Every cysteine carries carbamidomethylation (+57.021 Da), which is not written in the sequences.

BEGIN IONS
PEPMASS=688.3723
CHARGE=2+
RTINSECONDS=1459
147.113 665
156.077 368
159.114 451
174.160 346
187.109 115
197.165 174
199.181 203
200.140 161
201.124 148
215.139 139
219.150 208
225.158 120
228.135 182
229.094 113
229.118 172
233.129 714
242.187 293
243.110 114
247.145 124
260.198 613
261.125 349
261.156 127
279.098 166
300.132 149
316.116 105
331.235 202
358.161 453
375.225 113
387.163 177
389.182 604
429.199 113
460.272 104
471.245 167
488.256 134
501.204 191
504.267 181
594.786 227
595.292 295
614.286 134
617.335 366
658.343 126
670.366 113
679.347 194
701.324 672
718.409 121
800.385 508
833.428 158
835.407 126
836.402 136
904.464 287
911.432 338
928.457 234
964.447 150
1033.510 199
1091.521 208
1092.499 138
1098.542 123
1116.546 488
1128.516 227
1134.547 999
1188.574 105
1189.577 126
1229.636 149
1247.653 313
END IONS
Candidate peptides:
* KLTEADTLEDLK (99%)
Modifications: none | Molecular formula: C59H102N14O23 | Calculated mass: 1374.7242 Da | Precursor neutral mass: 1374.730 Da | Residues whose order the peaks leave open: T7-L8
Labelled peaks:
| m/z | ion |
|---|---|
| 147.113 | y1 |
| 225.158 | b2-NH3 |
| 242.187 | b2 |
| 260.198 | y2 |
| 316.116 | internal EAD |
| 358.161 | internal LED |
| 375.225 | y3 |
| 471.245 | internal LEDL |
| 504.267 | y4 |
| 658.343 | b6 |
| 718.409 | y6 |
| 833.428 | y7 |
| 904.464 | y8 |
| 1033.510 | y9 |
| 1098.542 | b10-H2O |
| 1116.546 | b10 |
| 1134.547 | y10 |
| 1229.636 | b11 |
| 1247.653 | y11 |

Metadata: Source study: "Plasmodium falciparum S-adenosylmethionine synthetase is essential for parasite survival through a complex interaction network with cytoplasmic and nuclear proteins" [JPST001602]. Sample details: organism: Plasmodium falciparum; strain: NF54; extract: streptavidin pull-down of biotinylated proteins; method: nanoLC-MS/MS Orbitrap Exploris 480 DDA positive mode. The sample was digested using trypsin. The technique used to fragment the peptides was HCD.